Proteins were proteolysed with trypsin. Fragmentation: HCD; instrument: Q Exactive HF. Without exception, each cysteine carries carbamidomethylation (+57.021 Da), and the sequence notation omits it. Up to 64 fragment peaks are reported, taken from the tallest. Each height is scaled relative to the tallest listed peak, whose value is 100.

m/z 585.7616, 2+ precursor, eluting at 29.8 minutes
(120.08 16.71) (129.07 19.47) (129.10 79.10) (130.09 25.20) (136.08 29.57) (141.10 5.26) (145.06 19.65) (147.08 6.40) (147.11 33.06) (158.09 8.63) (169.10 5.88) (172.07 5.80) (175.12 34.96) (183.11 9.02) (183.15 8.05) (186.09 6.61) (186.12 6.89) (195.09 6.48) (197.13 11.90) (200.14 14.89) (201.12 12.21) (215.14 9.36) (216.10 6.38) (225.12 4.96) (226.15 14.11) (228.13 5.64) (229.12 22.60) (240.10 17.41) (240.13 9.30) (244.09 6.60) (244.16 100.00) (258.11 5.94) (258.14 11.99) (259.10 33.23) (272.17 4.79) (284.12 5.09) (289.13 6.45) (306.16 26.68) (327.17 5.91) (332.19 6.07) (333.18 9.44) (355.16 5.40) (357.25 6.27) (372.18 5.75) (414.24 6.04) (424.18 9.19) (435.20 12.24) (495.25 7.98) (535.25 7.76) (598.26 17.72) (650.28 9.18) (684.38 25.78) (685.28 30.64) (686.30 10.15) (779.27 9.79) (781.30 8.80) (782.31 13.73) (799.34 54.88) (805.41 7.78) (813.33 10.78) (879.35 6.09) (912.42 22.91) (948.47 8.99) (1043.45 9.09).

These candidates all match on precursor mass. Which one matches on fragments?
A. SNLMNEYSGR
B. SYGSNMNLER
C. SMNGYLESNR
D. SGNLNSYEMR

SGNLNSYEMR, choice D.

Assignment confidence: 99%
Identified fragments:
175.12: y1
306.16: y2
435.20: y3
598.26: y4
799.34: y6
912.42: y7
145.06: b2
259.10: b3
372.18: b4
158.09: y1-NH3
289.13: y2-NH3
782.31: y6-NH3
355.16: b4-NH3
136.08: Y immonium